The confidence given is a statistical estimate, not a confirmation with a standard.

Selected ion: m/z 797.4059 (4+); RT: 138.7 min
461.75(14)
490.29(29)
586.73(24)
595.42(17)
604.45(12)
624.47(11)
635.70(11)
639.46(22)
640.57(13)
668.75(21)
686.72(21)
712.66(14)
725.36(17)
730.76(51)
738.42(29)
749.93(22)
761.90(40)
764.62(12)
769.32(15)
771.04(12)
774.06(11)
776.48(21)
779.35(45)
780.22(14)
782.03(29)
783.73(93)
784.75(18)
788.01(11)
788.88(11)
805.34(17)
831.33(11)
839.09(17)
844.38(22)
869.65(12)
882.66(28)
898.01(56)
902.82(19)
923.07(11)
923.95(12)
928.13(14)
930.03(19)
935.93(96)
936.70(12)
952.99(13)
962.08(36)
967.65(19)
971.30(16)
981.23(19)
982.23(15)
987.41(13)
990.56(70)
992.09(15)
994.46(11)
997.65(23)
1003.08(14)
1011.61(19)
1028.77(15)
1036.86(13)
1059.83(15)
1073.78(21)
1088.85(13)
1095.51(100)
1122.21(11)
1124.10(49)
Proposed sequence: HTDGVEVTTGPLGQGFAMSVGLALAEDHLAGK[Label:13C(6)15N(2)] (prob. 0.90)
Modifications: a heavy SILAC label on K32
Theoretical neutral mass: 3185.5907 Da
Mass error: +1.2 ppm
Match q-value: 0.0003
Neutral mass: 3185.594 Da
Order not fixed by the main ion series: H1-E6, P11-L12, F16-K32
Fragment assignments:
mz,ion
1095.51,y22(2+)
783.73,y24(3+)
990.56,y20(2+)
898.01,y18(2+)
1124.10,y23(2+)
962.08,y19(2+)
738.42,b7
997.65,b10
639.46,b6
869.65,y17(2+)
604.45,b12(2+)

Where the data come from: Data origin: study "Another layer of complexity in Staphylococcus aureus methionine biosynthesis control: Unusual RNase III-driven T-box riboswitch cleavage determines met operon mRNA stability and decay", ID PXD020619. Source species: Staphylococcus aureus subsp. aureus str. Newman. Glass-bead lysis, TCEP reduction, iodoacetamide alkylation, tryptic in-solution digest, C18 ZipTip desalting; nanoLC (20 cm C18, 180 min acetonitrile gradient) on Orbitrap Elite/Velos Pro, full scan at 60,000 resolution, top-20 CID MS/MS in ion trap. The protease here was trypsin. Fragmentation = CID. Fragment tolerance: 0.5 m/z.